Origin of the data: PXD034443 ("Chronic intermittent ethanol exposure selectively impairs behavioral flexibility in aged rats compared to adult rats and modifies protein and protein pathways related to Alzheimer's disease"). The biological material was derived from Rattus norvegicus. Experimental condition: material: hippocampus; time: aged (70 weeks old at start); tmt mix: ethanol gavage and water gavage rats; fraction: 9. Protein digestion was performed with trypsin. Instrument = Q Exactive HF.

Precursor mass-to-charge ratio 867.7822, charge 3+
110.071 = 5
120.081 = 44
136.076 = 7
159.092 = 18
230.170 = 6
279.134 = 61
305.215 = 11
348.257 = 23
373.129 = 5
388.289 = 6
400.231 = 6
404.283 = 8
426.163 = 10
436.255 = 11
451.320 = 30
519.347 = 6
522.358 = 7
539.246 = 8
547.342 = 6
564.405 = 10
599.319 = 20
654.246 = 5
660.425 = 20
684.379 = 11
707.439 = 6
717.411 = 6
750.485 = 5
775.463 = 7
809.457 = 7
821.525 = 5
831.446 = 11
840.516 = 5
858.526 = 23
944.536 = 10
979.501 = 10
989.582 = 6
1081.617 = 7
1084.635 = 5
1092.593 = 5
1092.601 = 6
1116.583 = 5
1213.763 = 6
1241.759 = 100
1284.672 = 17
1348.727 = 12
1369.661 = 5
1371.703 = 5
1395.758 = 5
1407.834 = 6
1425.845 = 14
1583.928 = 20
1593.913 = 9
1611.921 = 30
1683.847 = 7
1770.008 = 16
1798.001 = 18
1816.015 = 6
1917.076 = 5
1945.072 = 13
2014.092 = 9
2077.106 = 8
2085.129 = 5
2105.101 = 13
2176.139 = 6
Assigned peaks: immonium F at 120.081; immonium Y at 136.076; immonium W at 159.092; y2 at 279.134; intact tag at 305.215; b1 at 436.255; b2 at 599.319; b4 at 809.457; a5 at 1213.763; b5 at 1241.759; b7-H2O at 1407.834; b7 at 1425.845; a8 at 1583.928; b8-H2O at 1593.913; b8 at 1611.921; a9 at 1770.008; b9 at 1798.001; a10 at 1917.076; b10 at 1945.072; a11 at 2077.106; b11 at 2105.101; b12 at 2176.139
Best match: [TMTpro]-MYPLK[TMTpro]PSWWFC[Carbamidomethyl]AFPY
How sure: almost certain
Runners-up: -
PTMs: a TMTpro tag on the N-terminus, a TMTpro tag on K5 and carbamidomethylation on C11
Elemental formula: C117[13C]14H179N21[15N]4O26S2
Intensity explained: 55%
Bonds covered: 11 of 14
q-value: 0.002
From protein: Sodium/potassium-transporting ATPase subunit alpha-3 (Atp1a3, P06687)
Order not shown by the fragments: P3-L4, P6-S7, P14-Y15